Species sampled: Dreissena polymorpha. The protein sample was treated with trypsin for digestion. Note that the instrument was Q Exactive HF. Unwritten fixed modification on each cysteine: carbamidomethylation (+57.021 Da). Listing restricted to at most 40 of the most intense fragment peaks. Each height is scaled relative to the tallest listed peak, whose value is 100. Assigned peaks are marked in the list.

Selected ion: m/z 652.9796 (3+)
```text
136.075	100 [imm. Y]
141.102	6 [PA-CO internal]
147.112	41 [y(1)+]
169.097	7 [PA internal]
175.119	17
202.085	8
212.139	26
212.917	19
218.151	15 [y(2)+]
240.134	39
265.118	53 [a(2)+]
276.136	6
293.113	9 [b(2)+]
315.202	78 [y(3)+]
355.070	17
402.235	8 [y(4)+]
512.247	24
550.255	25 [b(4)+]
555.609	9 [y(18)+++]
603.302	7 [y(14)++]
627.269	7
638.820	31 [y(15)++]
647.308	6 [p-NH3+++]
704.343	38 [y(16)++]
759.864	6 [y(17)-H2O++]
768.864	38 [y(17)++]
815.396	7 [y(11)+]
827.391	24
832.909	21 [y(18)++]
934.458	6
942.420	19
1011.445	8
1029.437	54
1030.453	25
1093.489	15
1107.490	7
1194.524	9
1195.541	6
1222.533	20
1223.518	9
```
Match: YEKEMAAYRGGGGGGASPAK
How sure: 0.99
Alternative assignments: none found
Modifications: none
Calculated monoisotopic mass: 1955.9160 Da
Bonds covered: 10 of 19
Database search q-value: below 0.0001
From protein: HMG box domain-containing protein (DPMN_112028, A0A9D4QPJ6)
Protein positions: 155-174
Neutral mass: 1955.917 Da
Order taken from the database: Y1-E2, A7-R9, G10-A16